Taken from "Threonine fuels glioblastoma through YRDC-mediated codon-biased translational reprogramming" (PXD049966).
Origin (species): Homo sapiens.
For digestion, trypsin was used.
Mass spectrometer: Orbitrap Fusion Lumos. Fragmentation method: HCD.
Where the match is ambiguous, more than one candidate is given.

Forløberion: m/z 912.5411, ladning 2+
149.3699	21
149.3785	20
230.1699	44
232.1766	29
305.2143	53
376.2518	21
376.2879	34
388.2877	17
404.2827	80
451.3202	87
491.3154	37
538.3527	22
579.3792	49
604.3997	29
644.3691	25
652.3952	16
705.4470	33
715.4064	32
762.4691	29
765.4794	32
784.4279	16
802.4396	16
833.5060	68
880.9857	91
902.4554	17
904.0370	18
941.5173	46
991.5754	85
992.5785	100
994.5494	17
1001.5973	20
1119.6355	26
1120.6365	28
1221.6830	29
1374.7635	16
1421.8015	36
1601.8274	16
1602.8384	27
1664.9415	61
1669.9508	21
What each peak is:
451.32 → y1+
579.38 → y2+
765.48 → y4+
991.58 → y6+
1119.64 → y8+
404.28 → b1+
491.32 → b2+
604.40 → b3+
705.45 → b4+
762.47 → b5+
833.51 → b6+
376.29 → a1+
305.21 → tag ion
992.58 → y6+ isotope
1120.64 → y8+ isotope
Possible identities:
1. [+304.2071]-VSLTGAPESVQK[+304.2071] 0.99
Modifications: a TMTpro tag on the N-terminus and a TMTpro tag on K12
Calculated mass: 1823.0650 Da
Explained intensity: 53%
Bond coverage: 9 of 11
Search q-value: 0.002
Protein match: Far upstream element-binding protein 2 (KHSRP, Q92945)
Position in protein: 192-203
Termini: one end was not made by the enzyme